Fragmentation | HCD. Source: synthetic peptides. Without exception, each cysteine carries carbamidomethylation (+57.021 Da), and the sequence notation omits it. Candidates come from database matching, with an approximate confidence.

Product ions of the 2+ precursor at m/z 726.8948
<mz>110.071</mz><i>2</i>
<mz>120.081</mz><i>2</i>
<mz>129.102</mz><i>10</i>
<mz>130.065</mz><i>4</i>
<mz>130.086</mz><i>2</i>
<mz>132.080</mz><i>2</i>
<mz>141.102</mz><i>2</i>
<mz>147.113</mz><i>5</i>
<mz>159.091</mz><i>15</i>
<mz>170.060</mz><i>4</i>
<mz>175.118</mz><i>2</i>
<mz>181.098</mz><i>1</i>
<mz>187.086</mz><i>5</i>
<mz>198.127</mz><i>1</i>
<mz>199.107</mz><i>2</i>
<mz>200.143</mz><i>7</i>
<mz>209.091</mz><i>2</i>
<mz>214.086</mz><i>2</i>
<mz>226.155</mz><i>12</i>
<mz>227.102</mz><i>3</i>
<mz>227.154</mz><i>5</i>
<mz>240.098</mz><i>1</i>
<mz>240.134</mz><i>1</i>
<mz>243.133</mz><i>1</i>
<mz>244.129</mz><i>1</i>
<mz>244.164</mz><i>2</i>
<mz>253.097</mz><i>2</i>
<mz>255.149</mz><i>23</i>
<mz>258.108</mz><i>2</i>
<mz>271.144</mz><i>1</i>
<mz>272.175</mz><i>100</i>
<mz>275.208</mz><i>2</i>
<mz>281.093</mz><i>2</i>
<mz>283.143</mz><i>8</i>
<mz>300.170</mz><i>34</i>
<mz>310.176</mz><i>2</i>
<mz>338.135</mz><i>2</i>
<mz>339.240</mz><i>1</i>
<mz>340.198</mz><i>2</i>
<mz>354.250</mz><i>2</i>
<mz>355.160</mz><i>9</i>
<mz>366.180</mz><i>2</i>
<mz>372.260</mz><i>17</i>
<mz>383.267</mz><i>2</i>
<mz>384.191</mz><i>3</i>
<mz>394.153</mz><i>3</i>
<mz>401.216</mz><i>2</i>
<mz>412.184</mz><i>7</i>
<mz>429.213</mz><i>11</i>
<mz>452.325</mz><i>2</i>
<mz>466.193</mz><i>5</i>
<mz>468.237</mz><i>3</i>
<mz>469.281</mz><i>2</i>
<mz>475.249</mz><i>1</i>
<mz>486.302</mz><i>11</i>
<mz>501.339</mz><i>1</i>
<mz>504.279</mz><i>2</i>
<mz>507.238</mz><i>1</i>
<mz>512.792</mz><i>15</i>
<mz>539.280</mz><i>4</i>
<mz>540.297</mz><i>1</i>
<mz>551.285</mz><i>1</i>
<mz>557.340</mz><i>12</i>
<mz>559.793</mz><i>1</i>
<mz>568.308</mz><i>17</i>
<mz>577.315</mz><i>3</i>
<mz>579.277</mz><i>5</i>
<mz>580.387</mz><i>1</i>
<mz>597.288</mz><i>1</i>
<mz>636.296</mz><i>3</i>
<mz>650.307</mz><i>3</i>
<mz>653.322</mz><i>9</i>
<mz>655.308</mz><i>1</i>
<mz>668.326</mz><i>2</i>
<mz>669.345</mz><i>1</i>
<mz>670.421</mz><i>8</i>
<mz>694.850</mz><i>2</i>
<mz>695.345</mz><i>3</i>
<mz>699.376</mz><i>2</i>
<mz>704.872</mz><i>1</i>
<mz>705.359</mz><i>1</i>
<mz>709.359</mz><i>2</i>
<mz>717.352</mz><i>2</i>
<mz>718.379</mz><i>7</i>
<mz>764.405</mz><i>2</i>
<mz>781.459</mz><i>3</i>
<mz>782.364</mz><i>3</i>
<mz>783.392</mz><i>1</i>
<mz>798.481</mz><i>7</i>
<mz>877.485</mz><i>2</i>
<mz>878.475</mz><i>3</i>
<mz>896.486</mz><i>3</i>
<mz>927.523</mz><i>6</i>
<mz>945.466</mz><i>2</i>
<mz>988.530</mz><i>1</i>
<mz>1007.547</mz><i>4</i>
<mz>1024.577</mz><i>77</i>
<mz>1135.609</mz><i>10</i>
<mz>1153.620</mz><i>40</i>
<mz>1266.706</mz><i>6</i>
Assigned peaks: 147.113 y1 +K; 275.208 y2 +K; 372.260 y3 +P; 486.302 y4 +N; 557.340 y5 +A; 670.421 y6 +L; 798.481 y7 +Q; 927.523 y8 +E; 1024.577 y9 +P; 512.792 y9²⁺; 1153.620 y10 +E; 577.315 y10²⁺; 1266.706 y11 +I; 300.170 b2 +WI; 429.213 b3 +E; 655.308 b5 +PE; 129.102 y1-H2O; 130.086 y1-NH3; 354.250 y3-H2O; 469.281 y4-NH3; 781.459 y7-NH3; 1007.547 y9-NH3; 504.279 y9-NH3²⁺; 1135.609 y10-H2O; 568.308 y10-H2O²⁺; 272.175 a2; 401.216 a3; 718.379 parent-NH3²⁺; 199.107 internal EP-CO; 209.091 internal EP-H2O; 226.155 internal PK; 227.102 internal EP; 240.098 internal EQ-H2O; 243.133 internal IE; 258.108 internal EQ; 340.198 internal NPK; 355.160 internal PEQ; 539.280 internal PEQLA; 653.322 internal PEQLAN; 159.091 imm(W)
Peptide candidates:
* WIEPEQLANPKK | 99%
PTMs: none
Calculated mass: 1451.7773 Da
Error: -1.5 ppm
Matched intensity: 75%
Cleavages seen: 11 of 11
Observed mass: 1451.775 Da
Order not fixed by the main ion series: none